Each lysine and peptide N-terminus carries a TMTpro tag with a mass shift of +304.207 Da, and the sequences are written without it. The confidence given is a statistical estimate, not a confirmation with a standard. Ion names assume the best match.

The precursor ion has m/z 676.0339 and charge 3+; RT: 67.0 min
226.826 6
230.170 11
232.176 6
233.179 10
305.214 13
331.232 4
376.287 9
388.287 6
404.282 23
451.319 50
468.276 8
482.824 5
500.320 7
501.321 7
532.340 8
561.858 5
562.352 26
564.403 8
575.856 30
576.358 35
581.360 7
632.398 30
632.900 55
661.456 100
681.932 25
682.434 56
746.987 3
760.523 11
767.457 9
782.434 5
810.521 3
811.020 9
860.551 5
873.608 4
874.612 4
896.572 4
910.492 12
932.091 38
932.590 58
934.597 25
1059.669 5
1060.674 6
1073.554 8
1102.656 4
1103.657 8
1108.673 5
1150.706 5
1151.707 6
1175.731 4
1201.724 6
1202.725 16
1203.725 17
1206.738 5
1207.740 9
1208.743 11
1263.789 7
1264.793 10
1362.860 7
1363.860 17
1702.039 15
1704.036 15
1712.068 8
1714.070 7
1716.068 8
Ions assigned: 451.32 (y1 +K) | 767.46 (y4 +TSQ) | 468.28 (b1 +Y) | 581.36 (b2 +I) | 782.43 (b4 +NS) | 910.49 (b5 +Q) | 1073.55 (b6 +Y) | 562.35 (y2-NH3) | 305.21 (tag ion)
Likeliest peptide: YINSQYWTSQK
Assignment confidence: 90%
Modifications: only the fixed ones; Precursor error: -0.9 ppm; Share of listed intensity explained: 15%; Bond coverage: 7 of 10; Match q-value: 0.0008; Measured neutral mass: 2025.080 Da
Probable co-eluting peptide: VQKGELVPLK, 3+, precursor 675.11. Ions: 532.34 (b2) | 564.40 (y2) | 661.46 (y3) | 760.52 (y4) | 873.61 (y5) | 1059.67 (y7) | 1150.71 (b5) | 1263.79 (b6) | 1362.86 (b7)

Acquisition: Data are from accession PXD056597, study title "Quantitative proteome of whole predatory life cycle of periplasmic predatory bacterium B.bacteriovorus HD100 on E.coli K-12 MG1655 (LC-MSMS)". The sample material stems from Bdellovibrio bacteriovorus HD100. The sample: strain: HD100 and K-12 MG1655; material: cell pellet; genotype: wild type; medium: Ca/HEPES buffer. The proteins were cleaved with trypsin. MS instrument: Orbitrap Fusion Lumos.